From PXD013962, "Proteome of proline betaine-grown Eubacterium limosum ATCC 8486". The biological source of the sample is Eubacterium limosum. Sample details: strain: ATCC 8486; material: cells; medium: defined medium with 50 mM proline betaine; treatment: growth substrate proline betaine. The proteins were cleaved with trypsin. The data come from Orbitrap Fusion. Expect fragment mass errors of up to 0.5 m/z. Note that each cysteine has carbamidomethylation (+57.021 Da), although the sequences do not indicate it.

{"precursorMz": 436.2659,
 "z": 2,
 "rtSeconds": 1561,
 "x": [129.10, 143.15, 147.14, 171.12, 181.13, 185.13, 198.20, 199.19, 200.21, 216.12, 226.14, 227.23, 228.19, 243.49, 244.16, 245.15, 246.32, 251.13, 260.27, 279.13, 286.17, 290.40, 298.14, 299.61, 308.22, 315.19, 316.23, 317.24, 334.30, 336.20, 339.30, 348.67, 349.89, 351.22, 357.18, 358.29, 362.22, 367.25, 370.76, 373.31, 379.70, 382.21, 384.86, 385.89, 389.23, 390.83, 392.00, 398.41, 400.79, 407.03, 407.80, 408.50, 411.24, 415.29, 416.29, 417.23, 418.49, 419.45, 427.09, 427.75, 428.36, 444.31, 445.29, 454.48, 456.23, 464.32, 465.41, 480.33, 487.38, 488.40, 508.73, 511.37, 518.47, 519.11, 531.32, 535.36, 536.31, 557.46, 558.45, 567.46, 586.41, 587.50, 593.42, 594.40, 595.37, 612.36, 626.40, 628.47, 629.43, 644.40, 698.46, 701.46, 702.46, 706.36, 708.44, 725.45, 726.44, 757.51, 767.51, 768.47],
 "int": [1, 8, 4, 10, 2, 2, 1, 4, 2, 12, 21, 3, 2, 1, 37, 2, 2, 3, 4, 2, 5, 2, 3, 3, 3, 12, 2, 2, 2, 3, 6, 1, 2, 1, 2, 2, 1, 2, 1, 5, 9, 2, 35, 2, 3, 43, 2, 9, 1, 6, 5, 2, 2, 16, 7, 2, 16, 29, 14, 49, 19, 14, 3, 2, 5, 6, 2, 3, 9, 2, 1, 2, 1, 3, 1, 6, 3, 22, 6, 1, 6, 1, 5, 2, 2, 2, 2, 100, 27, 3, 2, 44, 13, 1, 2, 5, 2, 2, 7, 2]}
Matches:
1. NEALALLK, very strong
PTMs: none | Elemental formula: C39H70N10O12 | Mass error: -0.3 ppm | Bond coverage: 6 of 7 | Taxon: Eubacterium limosum | Observed mass: 870.517 Da
Annotation:
ion	m/z
y1	147.14
y2	260.27
y3	373.31
y4	444.31
y5	557.46
y6	628.47
b2	244.16
b3	315.19
b4	428.36
b7	725.45
b2-H2O	226.14
b3-NH3	298.14
b4-NH3	411.24
b7-NH3	708.44
a2	216.12
p-H2O^2+	427.75
y4 isotope	445.29
y5 isotope	558.45
y6 isotope	629.43
b7 isotope	726.44